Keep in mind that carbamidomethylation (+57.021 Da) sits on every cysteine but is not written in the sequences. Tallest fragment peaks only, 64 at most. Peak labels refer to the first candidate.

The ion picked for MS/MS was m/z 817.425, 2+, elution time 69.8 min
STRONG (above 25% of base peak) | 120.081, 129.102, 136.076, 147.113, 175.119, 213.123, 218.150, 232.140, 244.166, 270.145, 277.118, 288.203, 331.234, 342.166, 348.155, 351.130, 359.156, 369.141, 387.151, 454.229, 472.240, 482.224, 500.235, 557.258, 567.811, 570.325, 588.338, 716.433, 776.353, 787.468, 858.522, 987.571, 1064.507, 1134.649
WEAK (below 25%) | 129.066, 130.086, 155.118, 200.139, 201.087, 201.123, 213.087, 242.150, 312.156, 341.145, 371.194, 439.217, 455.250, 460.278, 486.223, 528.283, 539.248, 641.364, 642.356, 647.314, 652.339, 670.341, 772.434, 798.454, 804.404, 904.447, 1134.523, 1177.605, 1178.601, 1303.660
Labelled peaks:
  147.113 y1 +K
  218.150 y2 +A
  331.234 y3 +L
  460.278 y4 +E
  588.338 y5 +Q
  716.433 y6 +K
  787.468 y7 +A
  567.811 y10++ +FEA
  213.087 b2 +[Gln->pyro-Glu]-QT
  387.151 b4 +SS
  500.235 b5 +I
  776.353 b7 +FE
  129.102 y1-H2O
  130.086 y1-NH3
  200.139 y2-H2O
  201.123 y2-NH3
  570.325 y5-H2O
  369.141 b4-H2O
  482.224 b5-H2O
  359.156 a4
  472.240 a5
  348.155 internal FEA
  371.194 internal QEL
  120.081 imm. F
Rank 1: [Gln->pyro-Glu]-QTSSIFEAAKQELAK (confident)
Theoretical neutral mass: 1632.8359 Da
Cleavages seen: 11 of 14
Source protein: Patatin-like phospholipase domain-containing protein 6 (PNPLA6, Q8IY17)
Residues: 500-514
Taxon: Homo sapiens
Neutral mass: 1632.835 Da
Stretches of unproven order: Q1-T2, F6-E7

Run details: The sample material stems from Homo sapiens. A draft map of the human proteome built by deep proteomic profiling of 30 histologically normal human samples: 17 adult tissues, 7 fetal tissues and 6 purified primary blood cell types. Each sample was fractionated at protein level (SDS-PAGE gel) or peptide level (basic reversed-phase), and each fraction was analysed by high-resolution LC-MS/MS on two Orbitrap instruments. Sample conditions: clinical group: histologically normal; time: fetal; material: gut; extract: basic reversed-phase peptide fractionation; method: basic reversed-phase fractionation, LTQ Orbitrap Elite; fraction: 21. Proteins were subjected to digestion with trypsin. Method used for fragmentation: HCD.